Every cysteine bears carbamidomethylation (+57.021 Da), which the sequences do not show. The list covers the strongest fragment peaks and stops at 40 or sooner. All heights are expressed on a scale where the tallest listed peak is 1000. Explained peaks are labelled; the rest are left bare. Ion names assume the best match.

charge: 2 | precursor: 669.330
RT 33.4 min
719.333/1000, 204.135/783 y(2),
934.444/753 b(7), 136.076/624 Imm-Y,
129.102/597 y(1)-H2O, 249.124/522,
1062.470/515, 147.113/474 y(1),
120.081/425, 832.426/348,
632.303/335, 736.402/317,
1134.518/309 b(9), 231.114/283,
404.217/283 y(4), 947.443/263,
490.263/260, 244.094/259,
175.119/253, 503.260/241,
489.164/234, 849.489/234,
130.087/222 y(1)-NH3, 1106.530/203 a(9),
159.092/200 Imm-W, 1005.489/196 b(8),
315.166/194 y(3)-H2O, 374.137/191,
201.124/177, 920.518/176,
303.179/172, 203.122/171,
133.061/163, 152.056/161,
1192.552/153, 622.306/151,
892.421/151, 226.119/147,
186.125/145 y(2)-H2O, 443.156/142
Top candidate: RDWYVVDAEGK
Assignment confidence: 90%
Competing matches: none
PTMs: none; Chemical formula: C60H88N16O19; Backbone bonds with an ion: 4 of 10; Residues whose order the peaks leave open: R1-D7

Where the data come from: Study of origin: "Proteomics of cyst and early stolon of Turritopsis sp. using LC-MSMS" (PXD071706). Sample conditions: organism: Turritopsis sp; material: early stolon; treatment: mechanical injury. Proteins were proteolysed with trypsin. The fragmentation method was HCD, and the measurements were made on LTQ Orbitrap.